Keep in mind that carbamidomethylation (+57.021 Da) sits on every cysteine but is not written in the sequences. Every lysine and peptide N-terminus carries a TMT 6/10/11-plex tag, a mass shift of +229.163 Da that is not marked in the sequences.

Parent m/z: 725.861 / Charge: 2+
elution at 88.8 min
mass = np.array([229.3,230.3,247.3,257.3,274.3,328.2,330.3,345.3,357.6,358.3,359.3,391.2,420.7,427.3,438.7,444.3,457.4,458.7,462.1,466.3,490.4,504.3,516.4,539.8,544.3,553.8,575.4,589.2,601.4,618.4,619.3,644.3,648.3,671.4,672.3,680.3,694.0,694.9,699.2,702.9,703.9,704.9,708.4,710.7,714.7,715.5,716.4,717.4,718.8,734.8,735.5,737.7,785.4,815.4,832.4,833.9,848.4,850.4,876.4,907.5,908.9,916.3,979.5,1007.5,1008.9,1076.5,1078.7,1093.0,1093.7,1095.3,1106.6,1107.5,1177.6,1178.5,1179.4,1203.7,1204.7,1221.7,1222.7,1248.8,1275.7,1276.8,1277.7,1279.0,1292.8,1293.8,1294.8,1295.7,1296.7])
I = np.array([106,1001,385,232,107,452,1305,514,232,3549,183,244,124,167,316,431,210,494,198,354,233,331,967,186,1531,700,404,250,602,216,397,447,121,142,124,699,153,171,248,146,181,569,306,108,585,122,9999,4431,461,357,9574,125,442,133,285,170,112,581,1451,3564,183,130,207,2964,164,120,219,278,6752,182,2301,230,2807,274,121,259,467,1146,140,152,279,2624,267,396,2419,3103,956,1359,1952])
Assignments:
y2+	274.3
y3+	345.3
y4+	444.3
y5+	575.4
y6+	735.5
y8+	907.5
y9+	1093.7
b1+	358.3
b2+	544.3
b3+	601.4
b4+	716.4
b5+	876.4
b6+	1007.5
b7+	1106.6
b8+	1177.6
b9+	1276.8
y2-NH3+	257.3
y3-NH3+	328.2
y7-H2O+	832.4
a1+	330.3
a2+	516.4
a6+	979.5
a7+	1078.7
b1+ isotope	359.3
b7+ isotope	1107.5
b8+ isotope	1178.5
b9+ isotope	1277.7
Match: QWGDCMVAVR [0.99]
Calculated mass: 1449.7060 Da | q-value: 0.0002 | Source protein: Gut-specific cysteine proteinase (PAPYR_6315, A0ABQ8UFJ1) | Position in protein: 82-91 | Protein's organism: Paratrimastix pyriformis | Neutral mass: 1449.707 Da | Order not shown by the fragments: none

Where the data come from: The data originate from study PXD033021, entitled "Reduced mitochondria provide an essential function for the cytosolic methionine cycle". Species sampled: Paratrimastix pyriformis. Protein digestion was performed with trypsin. Acquisition details: instrument Orbitrap Fusion, fragmentation CID. Fragment masses are of low resolution, good to about 0.5 m/z.